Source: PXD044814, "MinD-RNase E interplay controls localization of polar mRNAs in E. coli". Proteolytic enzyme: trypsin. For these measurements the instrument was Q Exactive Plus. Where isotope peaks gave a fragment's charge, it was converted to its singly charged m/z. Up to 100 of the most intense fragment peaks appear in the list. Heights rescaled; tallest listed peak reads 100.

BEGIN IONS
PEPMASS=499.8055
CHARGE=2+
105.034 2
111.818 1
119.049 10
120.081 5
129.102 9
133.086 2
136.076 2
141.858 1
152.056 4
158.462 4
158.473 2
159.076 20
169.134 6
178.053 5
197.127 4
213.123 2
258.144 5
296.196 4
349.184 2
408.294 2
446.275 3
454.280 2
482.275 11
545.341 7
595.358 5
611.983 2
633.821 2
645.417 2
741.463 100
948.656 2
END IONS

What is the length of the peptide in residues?
9 residues.

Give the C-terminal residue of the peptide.
It is lysine (K).

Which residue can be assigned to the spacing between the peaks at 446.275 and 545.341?
That is a gap of 99.066, so it matches valine (V) (residue mass 99.068).

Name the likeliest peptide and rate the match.
TGVPVVWIK
Match confidence: secure, 99%
Also possible: none close

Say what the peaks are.
mz,ion
741.463,y6
159.076,b2
482.275,int PVVW
129.102,y1-H2O
545.341,y4
169.134,int VP-CO
258.144,b3
595.358,int PVVWI
296.196,int VPV
197.127,int VP
446.275,y3

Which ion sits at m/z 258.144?
Identity of m/z 258.144: b3 - the first 3 residues (TGV), charge 1+.

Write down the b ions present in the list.
b2 and b3.